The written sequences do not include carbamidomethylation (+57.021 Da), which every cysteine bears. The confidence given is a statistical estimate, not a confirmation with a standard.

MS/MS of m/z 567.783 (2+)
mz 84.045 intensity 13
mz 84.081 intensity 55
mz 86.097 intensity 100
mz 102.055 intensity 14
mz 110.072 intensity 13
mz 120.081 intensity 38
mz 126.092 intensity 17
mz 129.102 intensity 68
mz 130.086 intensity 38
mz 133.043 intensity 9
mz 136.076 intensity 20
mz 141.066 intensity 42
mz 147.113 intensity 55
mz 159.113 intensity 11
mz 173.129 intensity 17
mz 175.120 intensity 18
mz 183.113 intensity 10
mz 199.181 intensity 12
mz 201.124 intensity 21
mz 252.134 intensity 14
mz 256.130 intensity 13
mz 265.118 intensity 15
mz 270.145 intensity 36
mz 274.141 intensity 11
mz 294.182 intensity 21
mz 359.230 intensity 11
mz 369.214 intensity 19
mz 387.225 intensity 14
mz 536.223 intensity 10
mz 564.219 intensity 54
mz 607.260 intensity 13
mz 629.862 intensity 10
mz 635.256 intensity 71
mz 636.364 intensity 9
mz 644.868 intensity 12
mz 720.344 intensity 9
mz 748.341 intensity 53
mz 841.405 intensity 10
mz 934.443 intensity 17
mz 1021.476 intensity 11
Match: ISSVLAGGS[+27.9949]CR
Estimated confidence: 0.85
Modified residues: formylation on S9; Chemical formula: C45H79N15O17S; Theoretical neutral mass: 1133.5499 Da; Explained intensity: 48%; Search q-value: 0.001
Fragment matches: 86.097: immonium L/I; 133.043: immonium C(cam); 173.129: a2; 175.120: y1; 183.113: b2-H2O; 201.124: b2; 256.130: internal SSV-H2O; 270.145: b3-H2O; 274.141: internal SSV; 359.230: a4; 369.214: b4-H2O; 387.225: b4; 564.219: y5; 635.256: y6; 748.341: y7; 934.443: y9; 1021.476: y10

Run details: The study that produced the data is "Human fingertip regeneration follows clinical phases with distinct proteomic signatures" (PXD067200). organism=Homo sapiens. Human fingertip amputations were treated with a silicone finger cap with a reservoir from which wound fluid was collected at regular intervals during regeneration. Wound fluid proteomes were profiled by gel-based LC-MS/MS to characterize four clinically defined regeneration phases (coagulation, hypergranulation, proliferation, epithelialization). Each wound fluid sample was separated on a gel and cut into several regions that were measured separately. Conditions of this sample: material: wound fluid; clinical group: fingertip amputation wound; treatment: silicone finger cap. The protein sample was treated with trypsin for digestion. Spectra were acquired on Q Exactive HF.